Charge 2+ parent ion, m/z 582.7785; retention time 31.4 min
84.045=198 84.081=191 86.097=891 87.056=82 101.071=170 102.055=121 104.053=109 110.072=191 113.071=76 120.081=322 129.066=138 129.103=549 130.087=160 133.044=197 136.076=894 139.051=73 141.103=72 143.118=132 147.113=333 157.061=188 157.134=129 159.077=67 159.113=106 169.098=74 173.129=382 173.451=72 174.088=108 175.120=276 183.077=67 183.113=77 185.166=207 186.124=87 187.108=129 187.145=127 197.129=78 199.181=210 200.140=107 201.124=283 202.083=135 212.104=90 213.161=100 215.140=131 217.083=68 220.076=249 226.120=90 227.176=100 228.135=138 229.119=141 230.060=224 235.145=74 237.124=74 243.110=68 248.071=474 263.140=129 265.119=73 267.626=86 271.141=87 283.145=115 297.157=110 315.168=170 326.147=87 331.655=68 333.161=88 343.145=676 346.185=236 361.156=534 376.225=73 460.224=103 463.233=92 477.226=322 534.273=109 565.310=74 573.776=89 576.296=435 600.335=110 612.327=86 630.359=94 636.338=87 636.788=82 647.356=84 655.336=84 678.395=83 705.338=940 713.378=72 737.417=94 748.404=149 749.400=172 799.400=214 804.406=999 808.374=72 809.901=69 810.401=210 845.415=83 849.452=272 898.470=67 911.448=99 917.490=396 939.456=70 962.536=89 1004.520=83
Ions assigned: 804.41 is y7+, 705.34 is y6+, 86.10 is Imm-L/I, 343.15 is b3-H2O+, 361.16 is b3+, 248.07 is b2+, 576.30 is y5+, 917.49 is y8+, 477.23 is y4+, 175.12 is y1+, 220.08 is a2+, 346.19 is y3+, 230.06 is b2-H2O+, 84.05 is Imm-E-H2O, 133.04 is a1+, 102.06 is Imm-E, 104.05 is Imm-M, 460.22 is b4+, 573.78 is parent-H2O++, 333.16 is a3+, 1004.52 is y9+, 87.06 is Imm-N
Putative peptide: C(+57.02)SIVEVMGNR - firm
Modified residues: carbamidomethylation on C1; Elemental formula: C46H81N15O16S2; Calculated mass: 1163.5427 Da; Precursor mass error: -0.2 ppm; Share of listed intensity explained: 42%; Cleavages seen: 8 of 9; Neutral mass: 1163.542 Da

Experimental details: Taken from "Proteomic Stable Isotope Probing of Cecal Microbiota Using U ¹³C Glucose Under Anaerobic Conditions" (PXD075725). Recorded for this sample: organism: mouse cecal microbiota; treatment: 100% U-13C glucose labelling; medium: deoxygenated M9 medium with 0.3 g/L sodium thioglycolate; setting: anaerobic incubation. Proteolysis was carried out with trypsin. Instrument = Orbitrap Fusion Lumos; fragmentation = HCD.